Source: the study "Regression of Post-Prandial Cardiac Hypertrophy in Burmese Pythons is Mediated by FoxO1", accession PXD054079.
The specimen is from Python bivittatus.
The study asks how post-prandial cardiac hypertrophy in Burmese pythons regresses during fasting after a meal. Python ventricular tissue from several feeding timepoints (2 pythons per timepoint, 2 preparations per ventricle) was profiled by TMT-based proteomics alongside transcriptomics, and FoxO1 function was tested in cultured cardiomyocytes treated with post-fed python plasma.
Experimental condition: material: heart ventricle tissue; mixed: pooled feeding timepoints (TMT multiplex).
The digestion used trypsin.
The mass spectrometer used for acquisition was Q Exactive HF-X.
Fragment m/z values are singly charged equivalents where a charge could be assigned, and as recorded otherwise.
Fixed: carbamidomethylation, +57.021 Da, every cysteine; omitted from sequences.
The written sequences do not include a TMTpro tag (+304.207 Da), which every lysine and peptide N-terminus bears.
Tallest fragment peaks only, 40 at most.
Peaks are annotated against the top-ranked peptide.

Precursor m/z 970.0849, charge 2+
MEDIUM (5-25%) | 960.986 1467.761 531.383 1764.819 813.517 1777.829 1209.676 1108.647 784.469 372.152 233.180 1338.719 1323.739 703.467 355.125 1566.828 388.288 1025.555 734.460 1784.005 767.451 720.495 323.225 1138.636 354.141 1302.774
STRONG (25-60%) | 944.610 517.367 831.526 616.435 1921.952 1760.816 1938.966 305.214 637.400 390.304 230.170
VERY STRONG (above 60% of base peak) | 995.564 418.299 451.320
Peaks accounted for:
995.564 → y5
418.299 → b1
451.320 → y1
944.610 → b6
517.367 → b2
831.526 → b5
616.435 → b3
305.214 → cleaved tag
637.400 → y2
390.304 → a1
813.517 → b5-H2O
1108.647 → y6
784.469 → y3
1323.739 → y8
703.467 → b4
1302.774 → b9
Rank 1: LVVSQLPNFWK
Assignment confidence: 0.99
Mods: only the fixed ones
Calculated monoisotopic mass: 1938.1588 Da
Error: -1.8 ppm
Matched intensity: 61%
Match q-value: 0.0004
Species: Python bivittatus
Observed mass: 1938.155 Da